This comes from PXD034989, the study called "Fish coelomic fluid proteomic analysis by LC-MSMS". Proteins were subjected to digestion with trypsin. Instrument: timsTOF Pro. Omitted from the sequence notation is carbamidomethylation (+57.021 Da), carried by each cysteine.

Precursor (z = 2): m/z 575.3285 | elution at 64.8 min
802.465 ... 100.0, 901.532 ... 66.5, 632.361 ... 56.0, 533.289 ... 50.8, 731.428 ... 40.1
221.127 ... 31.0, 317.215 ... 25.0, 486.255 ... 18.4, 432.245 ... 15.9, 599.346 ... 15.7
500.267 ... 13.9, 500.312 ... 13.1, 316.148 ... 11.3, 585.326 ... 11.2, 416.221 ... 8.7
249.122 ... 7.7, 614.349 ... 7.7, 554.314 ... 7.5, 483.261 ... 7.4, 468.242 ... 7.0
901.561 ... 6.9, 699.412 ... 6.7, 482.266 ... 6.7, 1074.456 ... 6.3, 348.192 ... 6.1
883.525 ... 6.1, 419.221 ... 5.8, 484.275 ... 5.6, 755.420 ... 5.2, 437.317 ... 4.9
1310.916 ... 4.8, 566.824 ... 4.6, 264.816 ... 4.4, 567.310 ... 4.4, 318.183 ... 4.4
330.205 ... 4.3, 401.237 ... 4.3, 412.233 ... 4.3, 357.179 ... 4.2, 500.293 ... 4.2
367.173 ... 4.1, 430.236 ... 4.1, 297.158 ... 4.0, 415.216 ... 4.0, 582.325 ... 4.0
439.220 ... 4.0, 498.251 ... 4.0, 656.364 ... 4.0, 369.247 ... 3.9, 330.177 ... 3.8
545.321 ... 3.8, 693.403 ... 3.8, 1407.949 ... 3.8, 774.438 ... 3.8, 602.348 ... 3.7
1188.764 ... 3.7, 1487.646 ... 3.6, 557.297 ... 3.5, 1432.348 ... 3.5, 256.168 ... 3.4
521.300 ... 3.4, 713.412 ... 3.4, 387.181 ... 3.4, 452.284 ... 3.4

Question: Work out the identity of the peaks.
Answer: 317.215 = y3; 432.245 = y4; 533.289 = y5; 632.361 = y6; 731.428 = y7; 802.465 = y8; 901.532 = y9; 249.122 = b2; 348.192 = b3; 419.221 = b4; 415.216 = y4-NH3; 614.349 = y6-H2O; 713.412 = y7-H2O; 883.525 = y9-H2O; 330.177 = b3-H2O; 500.293 = b5-H2O; 599.346 = b6-H2O; 221.127 = a2; 566.824 = parent-NH3^2; 316.148 = int. VTD; 318.183 = int. FVA; 369.247 = int. VAVV

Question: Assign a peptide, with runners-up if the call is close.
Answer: TFVAVVTDLGK
Est. probability: 0.99

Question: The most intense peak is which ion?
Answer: At m/z 802.465: y8, corresponding to the last 8 residues (AVVTDLGK), charge 1+.